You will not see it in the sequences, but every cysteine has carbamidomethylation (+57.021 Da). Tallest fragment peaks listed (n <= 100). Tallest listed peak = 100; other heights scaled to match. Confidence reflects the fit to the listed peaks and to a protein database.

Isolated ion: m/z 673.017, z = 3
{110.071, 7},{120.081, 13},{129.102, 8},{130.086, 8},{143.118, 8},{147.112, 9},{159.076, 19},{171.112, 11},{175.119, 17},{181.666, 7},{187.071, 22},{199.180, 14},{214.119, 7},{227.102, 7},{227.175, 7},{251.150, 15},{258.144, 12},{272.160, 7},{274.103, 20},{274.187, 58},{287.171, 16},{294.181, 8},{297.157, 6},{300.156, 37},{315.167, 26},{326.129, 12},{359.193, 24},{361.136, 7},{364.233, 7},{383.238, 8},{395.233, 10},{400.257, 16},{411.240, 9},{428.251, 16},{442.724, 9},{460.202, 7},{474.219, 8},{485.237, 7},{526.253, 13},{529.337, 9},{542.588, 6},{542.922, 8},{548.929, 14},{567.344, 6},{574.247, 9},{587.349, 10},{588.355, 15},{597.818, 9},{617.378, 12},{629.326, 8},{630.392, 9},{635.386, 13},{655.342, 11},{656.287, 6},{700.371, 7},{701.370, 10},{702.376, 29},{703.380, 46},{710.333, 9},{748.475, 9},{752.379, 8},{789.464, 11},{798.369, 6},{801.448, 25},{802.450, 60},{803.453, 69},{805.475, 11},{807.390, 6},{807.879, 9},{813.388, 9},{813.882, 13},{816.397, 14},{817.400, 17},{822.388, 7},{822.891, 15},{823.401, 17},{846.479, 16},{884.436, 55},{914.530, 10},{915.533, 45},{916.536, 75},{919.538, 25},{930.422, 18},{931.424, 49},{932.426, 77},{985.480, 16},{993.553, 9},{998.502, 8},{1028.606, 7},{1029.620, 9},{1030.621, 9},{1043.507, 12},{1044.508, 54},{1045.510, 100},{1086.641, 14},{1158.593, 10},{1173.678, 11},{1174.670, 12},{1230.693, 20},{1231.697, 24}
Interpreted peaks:
ion	m/z
y1 +K	147.112
y2 +F	294.181
y7	998.502
y9^2 +PV	597.818
b3 +MGH	326.129
b7	752.379
b8 +A	823.401
b12^2	629.326
y1-H2O	129.102
y1-NH3	130.086
imm. H	110.071
imm. F	120.081
Ranking:
1. MGHIELAAPVTHIW(+3.99)YFK, probability 25%

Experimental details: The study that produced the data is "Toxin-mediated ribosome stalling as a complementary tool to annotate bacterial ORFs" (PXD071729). Species sampled: Mycobacterium tuberculosis H37Rv. The protease here was trypsin. Mass spectrometer: Orbitrap Eclipse.